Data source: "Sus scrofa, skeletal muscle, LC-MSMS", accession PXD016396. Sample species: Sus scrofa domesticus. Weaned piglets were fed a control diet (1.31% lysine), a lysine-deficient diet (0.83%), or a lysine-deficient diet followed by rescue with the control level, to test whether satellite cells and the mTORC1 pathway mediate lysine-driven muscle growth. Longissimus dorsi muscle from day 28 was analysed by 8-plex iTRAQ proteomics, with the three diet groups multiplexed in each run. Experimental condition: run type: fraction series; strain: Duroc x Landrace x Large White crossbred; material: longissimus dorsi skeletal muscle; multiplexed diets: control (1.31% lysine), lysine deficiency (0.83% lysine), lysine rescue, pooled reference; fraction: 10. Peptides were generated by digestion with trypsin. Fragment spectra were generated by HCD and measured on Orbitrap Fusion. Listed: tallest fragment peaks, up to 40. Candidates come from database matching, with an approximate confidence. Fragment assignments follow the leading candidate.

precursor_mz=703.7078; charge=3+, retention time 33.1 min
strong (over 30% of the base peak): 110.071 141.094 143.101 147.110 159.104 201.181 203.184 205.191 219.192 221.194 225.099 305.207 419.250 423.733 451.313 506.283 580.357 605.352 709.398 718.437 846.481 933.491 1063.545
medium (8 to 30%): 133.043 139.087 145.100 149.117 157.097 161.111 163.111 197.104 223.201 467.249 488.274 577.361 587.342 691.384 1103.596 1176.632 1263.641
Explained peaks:
- y1, 451.313
- y2, 580.357
- y3, 709.398
- y4^2+, 423.733
- y5, 933.491
- y5^2+, 467.249
- y7, 1103.596
- y8, 1263.641
- b1, 419.250
- b2, 506.283
- b3, 605.352
- b4, 718.437
- b7, 1063.545
- b8, 1176.632
- y3-H2O, 691.384
- b2-H2O, 488.274
- b3-H2O, 587.342
- a3, 577.361
- internal SH-CO, 197.104
- internal SH, 225.099
- imm(H), 110.071
- imm(C(cam)), 133.043
Candidate: (itraq8)-NSVLQC(cam)GISHEEK(itraq8)
Assignment confidence: very high, 99%
Competing matches: n/a
Chemical formula: C75[13C]14H149N25[15N]2O29S
Mass error: -6.2 ppm
Share of listed intensity explained: 56%
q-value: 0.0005
Order not fixed by the main ion series: none